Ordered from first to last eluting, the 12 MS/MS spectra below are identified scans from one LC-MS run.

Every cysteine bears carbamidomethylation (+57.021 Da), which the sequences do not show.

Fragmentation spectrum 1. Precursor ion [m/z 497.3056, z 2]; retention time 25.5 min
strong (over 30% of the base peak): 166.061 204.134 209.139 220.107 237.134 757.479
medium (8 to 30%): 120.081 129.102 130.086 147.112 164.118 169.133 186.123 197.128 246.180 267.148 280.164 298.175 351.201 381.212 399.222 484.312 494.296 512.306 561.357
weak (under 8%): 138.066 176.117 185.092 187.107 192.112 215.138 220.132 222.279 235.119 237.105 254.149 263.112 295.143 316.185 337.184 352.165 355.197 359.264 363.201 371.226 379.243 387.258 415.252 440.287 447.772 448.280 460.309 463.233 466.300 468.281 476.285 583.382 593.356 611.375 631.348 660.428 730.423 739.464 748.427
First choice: VHPVTTLVK
Certainty: 0.99
PTMs: none; Precursor error: -5.2 ppm; Cleavages seen: 8 of 8; Species: Mus musculus
Labelled peaks: 129.102 (y1-H2O+), 130.086 (y1-NH3+), 147.112 (y1+), 209.139 (a2+), 237.134 (b2+), 246.180 (y2+), 280.164 (int PVT-H2O), 298.175 (int PVT), 316.185 (int TTL), 359.264 (y3+), 379.243 (y7++), 399.222 (int PVTT), 415.252 (int VTTL), 447.772 (y8++), 460.309 (y4+), 512.306 (int PVTTL), 561.357 (y5+), 611.375 (int PVTTLV), 660.428 (y6+), 730.423 (b7-H2O+), 739.464 (y7-H2O+), 748.427 (b7+), 757.479 (y7+)

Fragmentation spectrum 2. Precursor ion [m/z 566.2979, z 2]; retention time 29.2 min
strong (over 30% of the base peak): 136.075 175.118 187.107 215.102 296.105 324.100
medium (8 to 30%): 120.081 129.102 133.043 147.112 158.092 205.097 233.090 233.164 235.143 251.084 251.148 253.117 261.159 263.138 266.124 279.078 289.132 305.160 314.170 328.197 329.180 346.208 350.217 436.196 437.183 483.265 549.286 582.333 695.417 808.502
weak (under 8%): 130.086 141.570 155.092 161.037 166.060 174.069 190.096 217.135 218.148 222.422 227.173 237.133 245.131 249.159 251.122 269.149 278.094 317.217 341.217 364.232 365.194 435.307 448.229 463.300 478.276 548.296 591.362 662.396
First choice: CYLLVHQAK
Certainty: 0.99
PTMs: only the fixed ones; Precursor error: -8.3 ppm; Cleavages seen: 7 of 8; Species: Mus musculus
Labelled peaks: 129.102 (y1-H2O+), 130.086 (y1-NH3+), 133.043 (a1+), 136.075 (imm Y), 147.112 (y1+), 218.148 (y2+), 296.105 (a2+), 324.100 (b2+), 328.197 (y3-H2O+), 329.180 (y3-NH3+), 346.208 (y3+), 350.217 (int LVH), 365.194 (int VHQ), 437.183 (b3+), 463.300 (int LLVH), 478.276 (int LVHQ), 483.265 (y4+), 582.333 (y5+), 695.417 (y6+), 808.502 (y7+)

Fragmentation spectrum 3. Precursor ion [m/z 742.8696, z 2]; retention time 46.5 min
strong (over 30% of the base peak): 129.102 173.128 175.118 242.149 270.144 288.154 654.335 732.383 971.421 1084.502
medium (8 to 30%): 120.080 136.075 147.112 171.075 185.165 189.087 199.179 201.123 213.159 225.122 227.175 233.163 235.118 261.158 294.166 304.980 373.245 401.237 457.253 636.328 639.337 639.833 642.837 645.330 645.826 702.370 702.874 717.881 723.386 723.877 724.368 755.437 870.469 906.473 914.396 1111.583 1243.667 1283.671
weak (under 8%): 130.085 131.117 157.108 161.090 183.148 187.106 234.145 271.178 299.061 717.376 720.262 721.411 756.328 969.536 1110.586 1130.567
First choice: TSVIIGGTGSCAFSK
Certainty: 0.99
PTMs: only the fixed ones; Precursor error: -6.3 ppm; Cleavages seen: 8 of 14; Species: Mus musculus
Labelled peaks: 120.080 (imm F), 129.102 (y1-H2O+), 130.085 (y1-NH3+), 147.112 (y1+), 161.090 (a2+), 171.075 (b2-H2O+), 189.087 (b2+), 234.145 (y2+), 270.144 (b3-H2O+), 288.154 (b3+), 373.245 (a4+), 401.237 (b4+), 639.833 (y13-H2O++), 756.328 (y7+), 914.396 (y9+), 971.421 (y10+), 1084.502 (y11+)

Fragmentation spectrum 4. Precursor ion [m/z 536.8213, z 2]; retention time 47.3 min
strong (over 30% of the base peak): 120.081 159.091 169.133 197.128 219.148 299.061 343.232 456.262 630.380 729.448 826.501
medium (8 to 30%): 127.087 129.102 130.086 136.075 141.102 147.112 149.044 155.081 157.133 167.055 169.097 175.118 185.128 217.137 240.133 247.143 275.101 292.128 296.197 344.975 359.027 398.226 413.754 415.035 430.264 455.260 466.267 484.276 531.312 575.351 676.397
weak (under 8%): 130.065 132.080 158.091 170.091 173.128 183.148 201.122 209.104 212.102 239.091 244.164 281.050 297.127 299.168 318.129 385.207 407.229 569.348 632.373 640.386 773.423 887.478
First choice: FVPVVTSPVK
Certainty: 0.99
PTMs: none; Precursor error: -4.5 ppm; Cleavages seen: 7 of 9; Species: Mus musculus
Labelled peaks: 120.081 (imm F), 129.102 (y1-H2O+), 130.086 (y1-NH3+), 147.112 (y1+), 219.148 (a2+), 247.143 (b2+), 296.197 (int VPV), 343.232 (y3+), 385.207 (int VTSP), 413.754 (y8++), 430.264 (y4+), 484.276 (int PVVTS), 531.312 (y5+), 630.380 (y6+), 729.448 (y7+), 826.501 (y8+)

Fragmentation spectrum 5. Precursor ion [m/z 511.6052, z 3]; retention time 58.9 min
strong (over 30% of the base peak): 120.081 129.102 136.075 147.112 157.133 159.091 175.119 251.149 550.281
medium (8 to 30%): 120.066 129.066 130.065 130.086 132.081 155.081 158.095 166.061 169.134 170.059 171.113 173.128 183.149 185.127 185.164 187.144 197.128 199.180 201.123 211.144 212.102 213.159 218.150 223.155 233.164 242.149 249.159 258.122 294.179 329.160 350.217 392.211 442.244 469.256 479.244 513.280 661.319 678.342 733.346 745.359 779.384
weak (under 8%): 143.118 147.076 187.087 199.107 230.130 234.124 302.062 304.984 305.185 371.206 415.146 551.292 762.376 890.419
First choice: AIWAALQTQASSSAK
Certainty: 0.99
PTMs: none; Precursor error: -3.7 ppm; Cleavages seen: 12 of 14; Species: Mus musculus
Labelled peaks: 129.102 (y1-H2O+), 130.086 (y1-NH3+), 147.112 (y1+), 157.133 (a2+), 159.091 (imm W), 185.127 (b2+), 201.123 (y2-NH3+), 218.150 (y2+), 305.185 (y3+), 329.160 (int WAA), 371.206 (b3+), 392.211 (y4+), 442.244 (b4+), 479.244 (y5+), 513.280 (b5+), 550.281 (y6+), 661.319 (y7-NH3+), 678.342 (y7+), 779.384 (y8+), 890.419 (y9-NH3+)

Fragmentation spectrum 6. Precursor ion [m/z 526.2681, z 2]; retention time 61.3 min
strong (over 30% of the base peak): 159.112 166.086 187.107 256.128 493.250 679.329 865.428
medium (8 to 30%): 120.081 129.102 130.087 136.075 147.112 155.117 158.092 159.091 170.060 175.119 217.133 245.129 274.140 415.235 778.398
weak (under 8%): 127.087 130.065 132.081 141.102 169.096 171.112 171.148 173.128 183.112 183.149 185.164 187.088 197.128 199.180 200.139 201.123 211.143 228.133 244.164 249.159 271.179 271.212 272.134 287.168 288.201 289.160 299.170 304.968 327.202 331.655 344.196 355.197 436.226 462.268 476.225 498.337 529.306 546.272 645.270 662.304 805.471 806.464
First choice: SVSVWGFGGR
Certainty: 0.99
PTMs: none; Precursor error: -2.9 ppm; Cleavages seen: 7 of 9; Species: Mus musculus
Labelled peaks: 120.081 (imm F), 158.092 (y1-NH3+), 159.091 (imm W), 159.112 (a2+), 169.096 (b2-H2O+), 175.119 (y1+), 187.107 (b2+), 256.128 (b3-H2O+), 272.134 (y3-NH3+), 274.140 (b3+), 289.160 (y3+), 331.655 (y6-NH3++), 355.197 (b4-H2O+), 436.226 (y4+), 476.225 (y5-NH3+), 493.250 (y5+), 662.304 (y6-NH3+), 679.329 (y6+), 778.398 (y7+), 865.428 (y8+)

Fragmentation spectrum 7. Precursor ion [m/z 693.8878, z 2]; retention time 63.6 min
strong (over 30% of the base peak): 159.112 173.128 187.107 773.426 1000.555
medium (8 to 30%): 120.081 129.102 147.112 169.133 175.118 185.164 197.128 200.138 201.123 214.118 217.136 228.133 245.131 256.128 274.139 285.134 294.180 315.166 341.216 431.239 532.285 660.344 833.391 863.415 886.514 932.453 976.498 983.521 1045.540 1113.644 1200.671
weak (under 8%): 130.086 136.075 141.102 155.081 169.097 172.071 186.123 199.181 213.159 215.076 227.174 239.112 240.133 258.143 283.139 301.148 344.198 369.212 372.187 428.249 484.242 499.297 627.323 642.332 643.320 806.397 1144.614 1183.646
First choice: SVSLNLLQTHFK
Certainty: 0.99
PTMs: none; Precursor error: -4.1 ppm; Cleavages seen: 10 of 11; Species: Mus musculus
Labelled peaks: 120.081 (imm F), 129.102 (y1-H2O+), 130.086 (y1-NH3+), 147.112 (y1+), 159.112 (a2+), 169.097 (b2-H2O+), 173.128 (int SL-CO), 187.107 (b2+), 199.181 (int LL-CO), 200.138 (int LN-CO), 201.123 (int SL), 227.174 (int LL), 228.133 (int LN), 239.112 (int TH), 256.128 (b3-H2O+), 274.139 (b3+), 285.134 (int HF), 294.180 (y2+), 315.166 (int SLN), 341.216 (int LNL), 369.212 (b4-H2O+), 428.249 (int SLNL), 431.239 (y3+), 484.242 (b5-NH3+), 532.285 (y4+), 642.332 (y5-H2O+), 643.320 (y5-NH3+), 660.344 (y5+), 773.426 (y6+), 886.514 (y7+), 983.521 (y8-NH3+), 1000.555 (y8+), 1113.644 (y9+), 1183.646 (y10-NH3+), 1200.671 (y10+)

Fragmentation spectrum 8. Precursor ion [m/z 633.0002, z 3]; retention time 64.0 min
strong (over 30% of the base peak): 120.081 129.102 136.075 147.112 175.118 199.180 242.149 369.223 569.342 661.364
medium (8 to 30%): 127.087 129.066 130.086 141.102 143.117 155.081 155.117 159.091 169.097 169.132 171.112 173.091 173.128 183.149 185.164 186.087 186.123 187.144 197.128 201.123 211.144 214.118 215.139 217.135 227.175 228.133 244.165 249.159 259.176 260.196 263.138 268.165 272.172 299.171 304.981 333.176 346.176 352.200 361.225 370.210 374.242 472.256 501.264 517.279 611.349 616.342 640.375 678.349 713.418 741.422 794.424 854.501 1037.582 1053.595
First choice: GASGGQTFHSLLTASLPPR
Certainty: 0.90
PTMs: none; Precursor error: -3.5 ppm; Cleavages seen: 8 of 18
Labelled peaks: 120.081 (imm F), 129.066 (b2+), 175.118 (y1+), 272.172 (y2+), 352.200 (y3-NH3+), 369.223 (y3+), 569.342 (y5+), 640.375 (y6+), 661.364 (y12-NH3++), 741.422 (y7+), 854.501 (y8+), 1037.582 (y10-NH3+)

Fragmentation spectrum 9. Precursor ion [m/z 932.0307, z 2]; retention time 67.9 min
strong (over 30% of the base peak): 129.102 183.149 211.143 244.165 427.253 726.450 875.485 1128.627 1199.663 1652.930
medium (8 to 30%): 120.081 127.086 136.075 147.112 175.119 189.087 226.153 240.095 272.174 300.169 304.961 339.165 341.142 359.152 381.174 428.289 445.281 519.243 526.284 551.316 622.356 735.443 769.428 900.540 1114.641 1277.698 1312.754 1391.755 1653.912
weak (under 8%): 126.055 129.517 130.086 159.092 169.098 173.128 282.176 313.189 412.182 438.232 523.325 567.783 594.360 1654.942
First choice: LPPGSVIAPMPPIIHAPR
Certainty: 0.90
PTMs: none; Precursor error: -7.1 ppm; Cleavages seen: 8 of 17; Species: Mus musculus
Labelled peaks: 175.119 (y1+), 183.149 (a2+), 211.143 (b2+), 272.174 (y2+), 339.165 (int PPGS), 438.232 (int PPGSV), 523.325 (a6+), 551.316 (b6+), 735.443 (b8+), 769.428 (y15-H2O++), 875.485 (y17++), 900.540 (y8+), 1128.627 (y10+), 1199.663 (y11+), 1312.754 (y12+), 1652.930 (y16+)

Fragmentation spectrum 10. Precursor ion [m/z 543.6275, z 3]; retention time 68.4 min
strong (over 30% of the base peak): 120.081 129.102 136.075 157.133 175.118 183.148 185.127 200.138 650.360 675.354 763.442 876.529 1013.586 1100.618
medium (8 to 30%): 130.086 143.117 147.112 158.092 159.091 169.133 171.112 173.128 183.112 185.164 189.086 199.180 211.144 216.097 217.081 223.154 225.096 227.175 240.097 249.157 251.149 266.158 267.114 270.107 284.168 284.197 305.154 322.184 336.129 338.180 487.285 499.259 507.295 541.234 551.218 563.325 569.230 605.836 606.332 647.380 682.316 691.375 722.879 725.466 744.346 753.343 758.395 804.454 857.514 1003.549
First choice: IASEQSHLISQLFR
Certainty: 0.99
PTMs: none; Precursor error: -4.6 ppm; Cleavages seen: 10 of 13; Species: Mus musculus
Labelled peaks: 120.081 (imm F), 157.133 (a2+), 158.092 (y1-NH3+), 175.118 (y1+), 185.127 (b2+), 189.086 (int SE-CO), 199.180 (int LI-CO), 216.097 (int QS), 217.081 (int SE), 223.154 (int HL-CO), 225.096 (int SH), 227.175 (int LI), 251.149 (int HL), 322.184 (y2+), 338.180 (int SHL), 507.295 (y8++), 563.325 (y4+), 605.836 (y10-H2O++), 606.332 (y10-NH3++), 650.360 (y5+), 722.879 (y12++), 753.343 (b7+), 758.395 (y13++), 763.442 (y6+), 876.529 (y7+), 1013.586 (y8+), 1100.618 (y9+)

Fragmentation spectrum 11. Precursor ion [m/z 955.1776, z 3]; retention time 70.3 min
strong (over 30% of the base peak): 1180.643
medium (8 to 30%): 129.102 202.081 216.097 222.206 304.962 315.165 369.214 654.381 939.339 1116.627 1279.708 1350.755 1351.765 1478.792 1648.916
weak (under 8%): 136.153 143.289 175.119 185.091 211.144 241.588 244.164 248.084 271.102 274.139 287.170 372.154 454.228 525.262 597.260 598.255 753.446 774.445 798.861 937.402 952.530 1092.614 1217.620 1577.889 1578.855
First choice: NSSTTAAPLGTTLAVQAVPTAHSIVQATR
Certainty: 0.90
PTMs: none; Precursor error: -3.1 ppm; Cleavages seen: 9 of 28; Species: Mus musculus
Labelled peaks: 175.119 (y1+), 202.081 (b2+), 211.144 (int PL), 271.102 (b3-H2O+), 274.139 (int TTA), 369.214 (int PLGT), 372.154 (b4-H2O+), 774.445 (y7+), 1180.643 (y11+), 1279.708 (y12+), 1350.755 (y13+), 1351.765 (y13+ 13C), 1478.792 (y14+), 1577.889 (y15+), 1648.916 (y16+)

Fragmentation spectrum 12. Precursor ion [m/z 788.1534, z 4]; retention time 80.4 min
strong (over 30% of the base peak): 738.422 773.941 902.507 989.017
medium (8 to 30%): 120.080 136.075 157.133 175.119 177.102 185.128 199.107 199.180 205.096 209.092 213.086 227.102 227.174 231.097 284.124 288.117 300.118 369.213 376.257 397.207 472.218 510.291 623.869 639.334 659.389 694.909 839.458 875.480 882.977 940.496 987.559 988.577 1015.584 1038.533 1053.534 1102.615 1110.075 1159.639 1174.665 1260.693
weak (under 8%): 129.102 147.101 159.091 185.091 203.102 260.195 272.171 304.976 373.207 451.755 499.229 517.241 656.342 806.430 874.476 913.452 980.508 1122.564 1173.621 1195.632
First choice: GFGSSVPEGLIEPDSMASAASALHLLSPRPR
Certainty: 0.90
PTMs: none; Precursor error: -4.1 ppm; Cleavages seen: 14 of 30; Species: Mus musculus
Labelled peaks: 120.080 (imm F), 175.119 (y1+), 177.102 (a2+), 205.096 (b2+), 272.171 (y2+), 284.124 (int PEG), 300.118 (int PDS), 397.207 (int PEGL), 510.291 (int PEGLI), 517.241 (b6-H2O+), 623.869 (y11++), 639.334 (int PEGLIE), 659.389 (y12++), 694.909 (y13++), 738.422 (y14++), 773.941 (y15++), 839.458 (y16++), 882.977 (y17++), 940.496 (y18++), 980.508 (y19-NH3++), 989.017 (y19++), 1053.534 (y20++), 1110.075 (y21++)

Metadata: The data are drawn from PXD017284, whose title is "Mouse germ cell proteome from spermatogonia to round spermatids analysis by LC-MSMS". The sample was taken from Mus musculus. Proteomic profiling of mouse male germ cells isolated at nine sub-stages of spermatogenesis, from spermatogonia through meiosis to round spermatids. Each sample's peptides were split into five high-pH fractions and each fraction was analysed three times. The sample: material: male germ cells; fraction: fraction 5. The peptides result from digestion with trypsin. MS2 spectra: HCD, acquired on Q Exactive HF.